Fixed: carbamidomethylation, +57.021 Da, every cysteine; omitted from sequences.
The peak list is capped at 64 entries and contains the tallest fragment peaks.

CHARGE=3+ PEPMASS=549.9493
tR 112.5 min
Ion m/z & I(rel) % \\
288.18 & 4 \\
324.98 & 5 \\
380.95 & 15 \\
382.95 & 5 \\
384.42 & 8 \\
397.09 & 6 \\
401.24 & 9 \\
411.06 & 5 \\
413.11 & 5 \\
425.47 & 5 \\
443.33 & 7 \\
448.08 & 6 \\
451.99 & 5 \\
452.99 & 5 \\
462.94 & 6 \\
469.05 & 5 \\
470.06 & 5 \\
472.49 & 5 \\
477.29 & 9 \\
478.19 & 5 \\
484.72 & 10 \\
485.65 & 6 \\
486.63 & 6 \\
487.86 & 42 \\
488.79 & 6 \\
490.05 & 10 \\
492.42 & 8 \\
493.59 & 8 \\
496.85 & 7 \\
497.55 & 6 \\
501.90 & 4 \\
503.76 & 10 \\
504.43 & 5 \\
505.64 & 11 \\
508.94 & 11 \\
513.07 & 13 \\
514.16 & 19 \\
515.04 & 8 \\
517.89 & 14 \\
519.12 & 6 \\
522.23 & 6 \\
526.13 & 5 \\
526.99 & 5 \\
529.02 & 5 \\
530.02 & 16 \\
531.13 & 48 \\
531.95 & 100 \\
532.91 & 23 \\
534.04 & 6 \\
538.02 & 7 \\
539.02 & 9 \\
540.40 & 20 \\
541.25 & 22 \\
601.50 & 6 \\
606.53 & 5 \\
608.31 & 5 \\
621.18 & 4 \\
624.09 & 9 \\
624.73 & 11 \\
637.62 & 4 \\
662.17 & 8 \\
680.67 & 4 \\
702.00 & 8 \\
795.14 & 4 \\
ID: CIFSIFSMNFILR (confidence 0.90)
Mods: only the fixed ones
Formula: C77H118N18O18S2
Calculated monoisotopic mass: 1646.8313 Da
Precursor mass error: -3.2 ppm
Explained intensity: 8%
Backbone bonds with an ion: 3 of 12
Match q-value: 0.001
Neutral mass: 1646.826 Da
Residues whose order the peaks leave open: C1-I5, F6-F10, L12-R13
Explained peaks: y2 = 288.18 | y3 = 401.24 | b8-18^2+ = 484.72 | y8^2+ = 514.16 | b10^2+ = 624.73

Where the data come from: Organism: Pieris rapae rapae. The sample: health: wild-caught adult male. enzyme=trypsin. Which instrument and fragmentation? Orbitrap Fusion Lumos and CID. The fragment scans are low resolution (about ±0.5 m/z).